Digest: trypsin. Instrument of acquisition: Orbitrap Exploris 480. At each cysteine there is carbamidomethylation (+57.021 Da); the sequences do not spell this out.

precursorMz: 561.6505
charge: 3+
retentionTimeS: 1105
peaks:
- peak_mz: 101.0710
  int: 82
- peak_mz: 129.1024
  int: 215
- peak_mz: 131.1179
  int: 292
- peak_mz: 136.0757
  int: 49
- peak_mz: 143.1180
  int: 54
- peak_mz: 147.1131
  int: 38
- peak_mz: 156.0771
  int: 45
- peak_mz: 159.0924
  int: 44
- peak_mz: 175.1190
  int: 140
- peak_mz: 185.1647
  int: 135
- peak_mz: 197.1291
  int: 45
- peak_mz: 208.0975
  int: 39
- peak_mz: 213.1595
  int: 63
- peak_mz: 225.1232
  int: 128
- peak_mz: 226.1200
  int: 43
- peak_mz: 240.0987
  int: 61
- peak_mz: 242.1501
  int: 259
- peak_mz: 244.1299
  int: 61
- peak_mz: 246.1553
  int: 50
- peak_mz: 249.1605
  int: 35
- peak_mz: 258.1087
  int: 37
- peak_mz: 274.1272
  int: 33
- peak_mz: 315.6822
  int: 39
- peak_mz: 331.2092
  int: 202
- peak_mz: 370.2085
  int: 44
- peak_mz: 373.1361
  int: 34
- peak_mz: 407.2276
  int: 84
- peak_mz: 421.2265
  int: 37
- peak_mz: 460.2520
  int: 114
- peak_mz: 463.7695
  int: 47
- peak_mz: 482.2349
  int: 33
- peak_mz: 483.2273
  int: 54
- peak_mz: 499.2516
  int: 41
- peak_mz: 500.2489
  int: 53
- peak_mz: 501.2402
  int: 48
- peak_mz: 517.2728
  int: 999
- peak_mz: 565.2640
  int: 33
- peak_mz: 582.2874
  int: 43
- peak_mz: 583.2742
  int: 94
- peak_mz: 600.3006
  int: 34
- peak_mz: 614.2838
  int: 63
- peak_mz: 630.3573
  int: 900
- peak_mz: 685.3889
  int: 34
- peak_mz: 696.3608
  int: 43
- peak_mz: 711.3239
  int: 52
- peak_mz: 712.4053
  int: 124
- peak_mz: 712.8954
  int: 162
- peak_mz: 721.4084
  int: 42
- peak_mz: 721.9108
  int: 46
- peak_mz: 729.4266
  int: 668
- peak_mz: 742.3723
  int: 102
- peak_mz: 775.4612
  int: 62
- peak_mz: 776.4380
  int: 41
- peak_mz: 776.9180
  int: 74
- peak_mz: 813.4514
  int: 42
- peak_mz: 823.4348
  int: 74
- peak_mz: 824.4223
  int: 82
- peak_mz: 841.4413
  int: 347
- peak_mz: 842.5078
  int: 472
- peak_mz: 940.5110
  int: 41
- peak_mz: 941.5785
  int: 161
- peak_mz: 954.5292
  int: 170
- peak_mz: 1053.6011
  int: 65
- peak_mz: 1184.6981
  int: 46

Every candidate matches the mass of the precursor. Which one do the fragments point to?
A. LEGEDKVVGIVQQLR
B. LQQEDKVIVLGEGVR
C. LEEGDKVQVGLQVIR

Answer: B
Matched fragment ions of the b and y series: 1 for A, 20 for B and 1 for C.

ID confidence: confident
Matched peaks: 101.0710 = Imm-Q, 175.1190 = y(1), 185.1647 = internal-VI-CO, 213.1595 = internal-VI, 225.1232 = b(2)-NH3, 240.0987 = internal-QE-H2O, 242.1501 = b(2), 244.1299 = internal-DK, 258.1087 = internal-QE, 315.6822 = y(6) 2+, 331.2092 = y(3), 370.2085 = b(3), 373.1361 = internal-QED, 421.2265 = b(7) 2+, 460.2520 = y(4), 499.2516 = b(4), 500.2489 = y(5)-NH3, 517.2728 = y(5), 614.2838 = b(5), 630.3573 = y(6), 712.4053 = y(7)-NH3, 712.8954 = y(13)-NH3 2+, 721.4084 = y(13) 2+, 721.9108 = y(13) 2+ isotope, 729.4266 = y(7), 742.3723 = b(6), 776.9180 = y(14)-NH3 2+, 813.4514 = a(7), 823.4348 = b(7)-H2O, 824.4223 = b(7)-NH3, 841.4413 = b(7), 842.5078 = y(8), 941.5785 = y(9), 954.5292 = b(8), 1053.6011 = b(9), 1184.6981 = y(11)